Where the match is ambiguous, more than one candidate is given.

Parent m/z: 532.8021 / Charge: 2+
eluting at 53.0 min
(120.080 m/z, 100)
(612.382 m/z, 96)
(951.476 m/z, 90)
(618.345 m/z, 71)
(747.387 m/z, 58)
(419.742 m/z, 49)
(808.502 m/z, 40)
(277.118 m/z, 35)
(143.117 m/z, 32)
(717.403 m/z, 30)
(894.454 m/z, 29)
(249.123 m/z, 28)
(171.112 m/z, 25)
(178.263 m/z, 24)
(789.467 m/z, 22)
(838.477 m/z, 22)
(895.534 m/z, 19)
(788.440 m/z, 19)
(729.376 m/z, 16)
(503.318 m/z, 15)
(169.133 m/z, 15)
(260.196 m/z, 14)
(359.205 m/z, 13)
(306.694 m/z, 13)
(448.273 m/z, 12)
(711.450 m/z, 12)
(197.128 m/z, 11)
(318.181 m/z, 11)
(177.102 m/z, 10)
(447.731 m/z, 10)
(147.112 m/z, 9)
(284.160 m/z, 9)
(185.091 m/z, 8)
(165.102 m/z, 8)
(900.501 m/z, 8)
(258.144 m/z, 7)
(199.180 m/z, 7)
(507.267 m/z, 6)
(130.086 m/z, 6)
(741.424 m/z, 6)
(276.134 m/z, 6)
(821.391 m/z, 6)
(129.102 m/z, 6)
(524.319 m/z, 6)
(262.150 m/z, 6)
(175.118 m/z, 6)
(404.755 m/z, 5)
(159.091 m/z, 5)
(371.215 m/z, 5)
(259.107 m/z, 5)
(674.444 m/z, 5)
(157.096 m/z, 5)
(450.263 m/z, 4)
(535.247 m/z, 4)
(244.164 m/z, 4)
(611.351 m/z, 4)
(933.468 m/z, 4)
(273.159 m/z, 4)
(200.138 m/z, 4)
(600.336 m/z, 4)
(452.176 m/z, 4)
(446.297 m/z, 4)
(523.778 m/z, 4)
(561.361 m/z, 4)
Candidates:
* FQDLISTIK (99%)
PTMs: none; Monoisotopic mass: 1063.5914 Da; Cleavages seen: 6 of 8; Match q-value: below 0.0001; Neutral mass: 1063.590 Da; Order taken from the database: F1-Q2, S6-T7
Peak identities: 120.080 = immonium F | 129.102 = y_1-H2O+ | 130.086 = y_1-NH3+ | 147.112 = y_1+ | 259.107 = b_2-NH3+ | 260.196 = y_2+ | 276.134 = b_2+ | 448.273 = y_4+ | 450.263 = y_8-H2O++ | 561.361 = y_5+ | 674.444 = y_6+ | 789.467 = y_7+ | 900.501 = y_8-NH3+

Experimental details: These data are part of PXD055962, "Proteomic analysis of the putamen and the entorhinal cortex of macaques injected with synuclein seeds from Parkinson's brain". Conditions of this sample: organism: Papio (baboon). Protease used: trypsin. Spectra were acquired by HCD fragmentation; the instrument was Orbitrap Fusion Lumos.